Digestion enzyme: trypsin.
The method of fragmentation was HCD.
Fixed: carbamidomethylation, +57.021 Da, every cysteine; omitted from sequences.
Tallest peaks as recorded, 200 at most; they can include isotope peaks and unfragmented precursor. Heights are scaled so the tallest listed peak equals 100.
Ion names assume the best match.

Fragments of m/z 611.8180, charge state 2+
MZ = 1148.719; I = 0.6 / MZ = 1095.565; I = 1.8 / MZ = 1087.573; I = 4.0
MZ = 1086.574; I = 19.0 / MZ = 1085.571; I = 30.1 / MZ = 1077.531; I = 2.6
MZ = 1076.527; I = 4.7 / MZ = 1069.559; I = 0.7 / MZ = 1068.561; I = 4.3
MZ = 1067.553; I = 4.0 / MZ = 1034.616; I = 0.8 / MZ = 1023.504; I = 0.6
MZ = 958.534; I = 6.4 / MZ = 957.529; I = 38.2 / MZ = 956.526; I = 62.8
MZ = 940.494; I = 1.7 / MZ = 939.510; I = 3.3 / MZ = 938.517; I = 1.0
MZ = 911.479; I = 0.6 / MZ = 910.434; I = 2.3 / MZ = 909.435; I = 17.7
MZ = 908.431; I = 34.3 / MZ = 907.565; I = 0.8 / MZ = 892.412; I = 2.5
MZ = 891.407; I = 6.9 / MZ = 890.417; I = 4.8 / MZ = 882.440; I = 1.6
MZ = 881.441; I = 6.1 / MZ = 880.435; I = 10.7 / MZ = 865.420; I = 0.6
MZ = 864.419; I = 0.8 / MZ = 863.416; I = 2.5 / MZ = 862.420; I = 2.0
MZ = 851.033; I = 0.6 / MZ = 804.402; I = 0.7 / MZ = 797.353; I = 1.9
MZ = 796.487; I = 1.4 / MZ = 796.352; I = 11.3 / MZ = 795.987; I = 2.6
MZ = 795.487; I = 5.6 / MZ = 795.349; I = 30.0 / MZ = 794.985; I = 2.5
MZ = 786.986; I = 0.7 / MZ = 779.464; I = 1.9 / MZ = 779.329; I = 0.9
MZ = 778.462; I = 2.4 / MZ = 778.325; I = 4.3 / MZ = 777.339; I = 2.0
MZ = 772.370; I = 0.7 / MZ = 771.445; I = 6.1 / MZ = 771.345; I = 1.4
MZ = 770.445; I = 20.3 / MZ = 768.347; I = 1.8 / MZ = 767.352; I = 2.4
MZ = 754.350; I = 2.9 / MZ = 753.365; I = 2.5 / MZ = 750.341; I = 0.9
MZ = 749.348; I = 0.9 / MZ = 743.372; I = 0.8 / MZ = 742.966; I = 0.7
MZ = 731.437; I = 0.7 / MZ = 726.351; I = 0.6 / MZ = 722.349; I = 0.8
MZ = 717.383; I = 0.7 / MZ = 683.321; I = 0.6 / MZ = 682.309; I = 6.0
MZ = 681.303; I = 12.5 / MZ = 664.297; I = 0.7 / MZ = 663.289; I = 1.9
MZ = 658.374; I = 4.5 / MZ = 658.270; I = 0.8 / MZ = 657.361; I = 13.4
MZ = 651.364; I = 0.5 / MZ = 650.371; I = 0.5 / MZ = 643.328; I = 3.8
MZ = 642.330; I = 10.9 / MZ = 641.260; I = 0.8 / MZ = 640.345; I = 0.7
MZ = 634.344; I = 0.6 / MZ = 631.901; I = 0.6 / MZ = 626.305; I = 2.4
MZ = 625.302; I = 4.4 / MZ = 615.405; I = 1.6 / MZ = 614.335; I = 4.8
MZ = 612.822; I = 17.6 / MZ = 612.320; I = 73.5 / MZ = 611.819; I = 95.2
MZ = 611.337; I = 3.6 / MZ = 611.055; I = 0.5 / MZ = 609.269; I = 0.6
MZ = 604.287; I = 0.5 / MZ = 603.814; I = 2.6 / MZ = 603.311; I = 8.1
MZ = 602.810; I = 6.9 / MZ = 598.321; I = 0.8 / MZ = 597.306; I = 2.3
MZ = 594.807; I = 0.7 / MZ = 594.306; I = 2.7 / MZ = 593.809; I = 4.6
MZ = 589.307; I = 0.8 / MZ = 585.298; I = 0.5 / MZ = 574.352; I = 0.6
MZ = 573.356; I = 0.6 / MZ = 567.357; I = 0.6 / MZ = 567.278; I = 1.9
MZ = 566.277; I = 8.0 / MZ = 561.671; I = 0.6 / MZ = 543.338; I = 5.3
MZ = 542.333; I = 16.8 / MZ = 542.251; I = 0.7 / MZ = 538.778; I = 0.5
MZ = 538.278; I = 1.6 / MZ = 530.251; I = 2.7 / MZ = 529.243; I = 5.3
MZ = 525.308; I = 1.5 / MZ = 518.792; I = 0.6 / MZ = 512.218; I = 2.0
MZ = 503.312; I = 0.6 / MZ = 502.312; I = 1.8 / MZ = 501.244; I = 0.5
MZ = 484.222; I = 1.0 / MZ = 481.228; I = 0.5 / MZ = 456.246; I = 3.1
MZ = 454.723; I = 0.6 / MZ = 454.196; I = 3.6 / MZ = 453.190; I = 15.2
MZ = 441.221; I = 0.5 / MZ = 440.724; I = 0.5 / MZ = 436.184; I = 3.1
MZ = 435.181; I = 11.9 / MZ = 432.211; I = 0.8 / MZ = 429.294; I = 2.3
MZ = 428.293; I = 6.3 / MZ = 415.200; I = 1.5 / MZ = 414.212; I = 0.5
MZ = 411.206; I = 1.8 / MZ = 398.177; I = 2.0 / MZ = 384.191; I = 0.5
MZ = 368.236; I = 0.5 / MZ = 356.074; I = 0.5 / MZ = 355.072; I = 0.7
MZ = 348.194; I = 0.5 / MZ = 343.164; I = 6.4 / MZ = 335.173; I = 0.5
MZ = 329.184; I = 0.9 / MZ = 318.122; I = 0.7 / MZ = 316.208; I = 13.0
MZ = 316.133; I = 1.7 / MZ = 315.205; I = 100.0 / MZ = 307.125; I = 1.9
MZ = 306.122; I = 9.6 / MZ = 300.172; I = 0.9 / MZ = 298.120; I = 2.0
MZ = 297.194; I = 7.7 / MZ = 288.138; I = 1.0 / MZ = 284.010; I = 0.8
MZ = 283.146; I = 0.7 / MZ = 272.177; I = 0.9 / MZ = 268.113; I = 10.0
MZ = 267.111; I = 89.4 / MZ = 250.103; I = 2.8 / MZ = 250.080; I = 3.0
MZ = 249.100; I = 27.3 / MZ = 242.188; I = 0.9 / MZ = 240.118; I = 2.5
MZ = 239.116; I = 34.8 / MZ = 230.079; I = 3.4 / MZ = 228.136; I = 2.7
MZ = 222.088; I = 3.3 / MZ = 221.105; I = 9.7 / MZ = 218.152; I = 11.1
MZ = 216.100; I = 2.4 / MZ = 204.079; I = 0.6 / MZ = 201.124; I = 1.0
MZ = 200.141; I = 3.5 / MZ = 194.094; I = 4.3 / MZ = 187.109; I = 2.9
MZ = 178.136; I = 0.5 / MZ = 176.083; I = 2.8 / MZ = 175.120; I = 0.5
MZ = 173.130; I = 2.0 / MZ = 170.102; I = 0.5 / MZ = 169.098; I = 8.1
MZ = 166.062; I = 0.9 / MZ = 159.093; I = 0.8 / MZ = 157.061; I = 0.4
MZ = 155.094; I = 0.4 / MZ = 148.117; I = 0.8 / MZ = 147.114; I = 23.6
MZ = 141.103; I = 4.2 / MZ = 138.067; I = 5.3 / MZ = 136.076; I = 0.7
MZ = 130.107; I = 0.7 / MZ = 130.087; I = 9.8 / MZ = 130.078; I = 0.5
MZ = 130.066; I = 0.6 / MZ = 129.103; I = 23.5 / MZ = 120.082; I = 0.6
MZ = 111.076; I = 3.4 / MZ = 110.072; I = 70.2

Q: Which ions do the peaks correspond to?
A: 147.11 (y1 +K), 218.15 (y2 +A), 315.21 (y3 +P), 428.29 (y4 +L), 542.33 (y5 +N), 657.36 (y6 +N(+0.98)), 329.18 (y6^2+), 770.45 (y7 +L), 956.53 (y8 +W), 1085.57 (y9 +E), 267.11 (b2 +HE), 453.19 (b3 +W), 566.28 (b4 +L), 681.30 (b5 +N(+0.98)), 795.35 (b6 +N), 398.18 (b6^2+), 908.43 (b7 +L), 454.72 (b7^2+), 1076.53 (b9 +PA), 129.10 (y1-H2O), 130.09 (y1-NH3), 200.14 (y2-H2O), 201.12 (y2-NH3), 297.19 (y3-H2O), 525.31 (y5-NH3), 1067.55 (y9-H2O), 249.10 (b2-H2O), 435.18 (b3-H2O), 663.29 (b5-H2O), 777.34 (b6-H2O), 778.33 (b6-NH3), 890.42 (b7-H2O), 891.41 (b7-NH3), 239.12 (a2), 538.28 (a4), 767.35 (a6), 880.44 (a7), 602.81 (p-H2O^2+), 603.31 (p-NH3^2+), 611.82 (p^2+), 141.10 (int PA-CO), 169.10 (int PA), 228.14 (int NL), 230.08 (int N(+0.98)N), 272.18 (int WL-CO), 288.14 (int EW-CO), 298.12 (int EW-H2O), 300.17 (int WL), 316.13 (int EW), 343.16 (int LN(+0.98)N), 415.20 (int WLN(+0.98)), 456.25 (int LN(+0.98)NL), 529.24 (int WLN(+0.98)N), 110.07 (Imm-H), 159.09 (Imm-W), 111.08 (Imm-H isotope), 148.12 (y1 isotope), 170.10 (int PA isotope), 240.12 (a2 isotope), 250.10 (b2-H2O isotope), 268.11 (b2 isotope), 316.21 (y3 isotope), 429.29 (y4 isotope), 436.18 (b3-H2O isotope), 454.20 (b3 isotope), 530.25 (int WLN(+0.98)N isotope), 543.34 (y5 isotope), 567.28 (b4 isotope), 603.81 (p-NH3^2+ isotope), 612.32 (p^2+ isotope), 612.82 (p^2+ 2nd isotope), 664.30 (b5-H2O isotope), 682.31 (b5 isotope), 771.45 (y7 isotope), 779.33 (b6-NH3 isotope), 796.35 (b6 isotope), 797.35 (b6 2nd isotope), 881.44 (a7 isotope), 882.44 (a7 2nd isotope), 892.41 (b7-NH3 isotope), 909.44 (b7 isotope), 910.43 (b7 2nd isotope), 957.53 (y8 isotope), 958.53 (y8 2nd isotope), 1068.56 (y9-H2O isotope), 1069.56 (y9-H2O 2nd isotope), 1077.53 (b9 isotope), 1086.57 (y9 isotope), 1087.57 (y9 2nd isotope)

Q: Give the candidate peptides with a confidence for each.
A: HEWLN(+0.98)NLPAK, secure

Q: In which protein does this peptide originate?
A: Myosin light chain kinase 3 (MYLK3, Q32MK0), residues 767 to 776.

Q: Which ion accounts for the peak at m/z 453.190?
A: The peak at m/z 453.190 belongs to b3, i.e. the first 3 residues (HEW), charge 1+.

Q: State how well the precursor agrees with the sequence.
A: The theoretical m/z is 611.8144, which gives an error of +5.9 ppm.

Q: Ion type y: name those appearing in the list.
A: y1, y2, y3, y4, y5, y6, y7, y8 and y9.